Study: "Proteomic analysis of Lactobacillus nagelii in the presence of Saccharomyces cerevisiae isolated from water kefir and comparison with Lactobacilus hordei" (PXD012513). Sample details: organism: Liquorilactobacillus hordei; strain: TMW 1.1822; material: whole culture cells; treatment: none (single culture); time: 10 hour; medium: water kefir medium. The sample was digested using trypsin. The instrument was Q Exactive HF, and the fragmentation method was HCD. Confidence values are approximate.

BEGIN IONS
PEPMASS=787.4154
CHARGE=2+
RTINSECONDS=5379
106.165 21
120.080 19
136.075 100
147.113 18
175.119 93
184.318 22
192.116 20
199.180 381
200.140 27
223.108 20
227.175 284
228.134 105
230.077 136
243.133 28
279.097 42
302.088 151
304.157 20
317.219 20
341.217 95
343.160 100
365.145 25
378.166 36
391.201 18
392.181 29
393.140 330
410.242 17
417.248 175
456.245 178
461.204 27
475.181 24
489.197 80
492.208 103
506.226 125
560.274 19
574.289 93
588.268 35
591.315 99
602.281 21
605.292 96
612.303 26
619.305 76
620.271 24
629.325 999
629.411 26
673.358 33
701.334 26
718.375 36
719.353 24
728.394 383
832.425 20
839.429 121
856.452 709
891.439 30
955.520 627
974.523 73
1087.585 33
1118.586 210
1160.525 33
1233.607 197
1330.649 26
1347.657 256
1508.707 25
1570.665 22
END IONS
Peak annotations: 136.08 immonium Y; 175.12 y1; 199.18 a2; 200.14 LN-28 internal; 227.18 b2; 228.13 LN internal; 230.08 ND internal; 243.13 LE internal; 279.10 DY internal; 304.16 y2; 341.22 b3; 343.16 LND internal; 378.17 DYV internal; 391.20 YVQ internal; 393.14 NDY internal; 417.25 y3; 456.25 b4; 492.21 NDYV internal; 506.23 LNDY internal; 591.32 a5; 602.28 b5-17; 612.30 y5-17; 619.31 b5; 629.33 y5; 718.38 b6; 728.39 y6; 839.43 y7-17; 856.45 y7; 955.52 y8; 1118.59 y9; 1233.61 y10; 1347.66 y11
Peptide call: LLNDYVQVPDLER, 99%
Modifications: none
Monoisotopic mass: 1572.8148 Da
Bonds covered: 10 of 12
From protein: Fructokinase (BSQ49_12430, A0A3Q8CN27)
Neutral mass: 1572.816 Da
Order not fixed by the main ion series: P9-D10